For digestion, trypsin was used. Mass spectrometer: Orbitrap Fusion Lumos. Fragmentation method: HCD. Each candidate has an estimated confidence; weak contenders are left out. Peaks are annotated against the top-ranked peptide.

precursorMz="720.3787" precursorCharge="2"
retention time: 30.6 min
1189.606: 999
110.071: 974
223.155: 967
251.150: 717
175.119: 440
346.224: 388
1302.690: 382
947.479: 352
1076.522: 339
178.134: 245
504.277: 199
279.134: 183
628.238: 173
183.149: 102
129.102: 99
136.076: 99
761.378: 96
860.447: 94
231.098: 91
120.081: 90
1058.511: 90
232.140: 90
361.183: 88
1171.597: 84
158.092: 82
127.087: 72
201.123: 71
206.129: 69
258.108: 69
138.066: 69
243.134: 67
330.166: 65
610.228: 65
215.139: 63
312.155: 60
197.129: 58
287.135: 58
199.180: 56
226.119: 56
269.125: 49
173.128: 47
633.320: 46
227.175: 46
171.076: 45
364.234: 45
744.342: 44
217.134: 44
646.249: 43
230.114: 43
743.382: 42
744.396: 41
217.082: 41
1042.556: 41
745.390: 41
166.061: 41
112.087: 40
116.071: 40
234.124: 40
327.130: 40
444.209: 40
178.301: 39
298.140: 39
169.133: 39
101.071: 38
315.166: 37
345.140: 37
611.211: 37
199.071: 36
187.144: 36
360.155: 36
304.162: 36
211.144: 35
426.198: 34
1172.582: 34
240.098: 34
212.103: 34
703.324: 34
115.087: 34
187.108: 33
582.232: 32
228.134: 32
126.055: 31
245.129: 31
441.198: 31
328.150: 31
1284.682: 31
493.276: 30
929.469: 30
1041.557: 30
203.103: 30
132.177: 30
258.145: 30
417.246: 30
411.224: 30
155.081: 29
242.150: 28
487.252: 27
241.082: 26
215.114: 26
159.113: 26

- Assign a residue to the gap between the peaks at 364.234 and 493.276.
  The gap is 129.042, which matches glutamate (E), residue mass 129.043.

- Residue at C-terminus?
  Residue: arginine (R).

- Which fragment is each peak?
  175.12 = y1 | 304.16 = y2 | 417.25 = y3 | 504.28 = y4 | 633.32 = y5 | 761.38 = y6 | 860.45 = y7 | 947.48 = y8 | 1076.52 = y9 | 1189.61 = y10 | 1302.69 = y11 | 251.15 = b2 | 364.23 = b3 | 493.28 = b4 | 158.09 = y1-NH3 | 287.14 = y2-NH3 | 487.25 = y4-NH3 | 929.47 = y8-H2O | 1058.51 = y9-H2O | 1171.60 = y10-H2O | 1172.58 = y10-NH3 | 1284.68 = y11-H2O | 346.22 = b3-H2O | 223.16 = a2 | 159.11 = internal-SV-CO | 173.13 = internal-SL-CO | 187.11 = internal-SV | 199.07 = internal-ES-H2O | 199.18 = internal-LL-CO | 201.12 = internal-SL | 215.14 = internal-LE-CO | 217.08 = internal-ES | 227.18 = internal-LL | 228.13 = internal-VQ | 230.11 = internal-QE-CO | 240.10 = internal-QE-H2O | 243.13 = internal-LE | 258.11 = internal-QE | 312.16 = internal-LES-H2O | 315.17 = internal-SVQ | 327.13 = internal-QES-H2O | 330.17 = internal-LES | 345.14 = internal-QES | 444.21 = internal-ESVQ | 101.07 = immonium Q | 110.07 = immonium H | 112.09 = immonium R-NH3

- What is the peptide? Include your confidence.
  HLLESVQESLER (confidence 0.99)

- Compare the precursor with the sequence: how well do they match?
  Error in ppm: +0.9 (calculated m/z 720.3781).